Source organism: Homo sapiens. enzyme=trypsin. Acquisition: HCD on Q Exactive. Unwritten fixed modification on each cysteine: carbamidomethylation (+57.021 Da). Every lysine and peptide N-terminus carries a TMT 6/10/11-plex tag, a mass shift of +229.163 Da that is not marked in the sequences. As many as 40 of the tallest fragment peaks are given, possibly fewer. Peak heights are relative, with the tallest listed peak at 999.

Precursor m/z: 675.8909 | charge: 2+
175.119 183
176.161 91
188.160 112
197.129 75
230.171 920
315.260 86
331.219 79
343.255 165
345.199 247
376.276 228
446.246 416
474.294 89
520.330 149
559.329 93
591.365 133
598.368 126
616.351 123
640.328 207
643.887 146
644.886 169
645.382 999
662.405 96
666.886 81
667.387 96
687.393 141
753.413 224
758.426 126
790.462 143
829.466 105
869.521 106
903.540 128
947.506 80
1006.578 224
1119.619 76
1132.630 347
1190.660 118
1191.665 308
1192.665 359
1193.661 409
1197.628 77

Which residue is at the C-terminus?
Arginine, symbol R.

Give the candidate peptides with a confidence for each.
DHSAIPVINR
Assignment confidence: very high, 99%

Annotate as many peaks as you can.
y1 (175.119) | intact tag (230.171) | b1 (345.199) | y5 (598.368) | b4 (640.328) | prec-H2O 2+ (666.886) | prec-H2O 2+ isotope (667.387) | b5 (753.413) | y8 (869.521) | y9 (1006.578)

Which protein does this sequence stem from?
Aminopeptidase N (ANPEP, P15144), residues 649 to 658.

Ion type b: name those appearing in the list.
b1, b4 and b5.

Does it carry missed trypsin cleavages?
Missed sites: 0.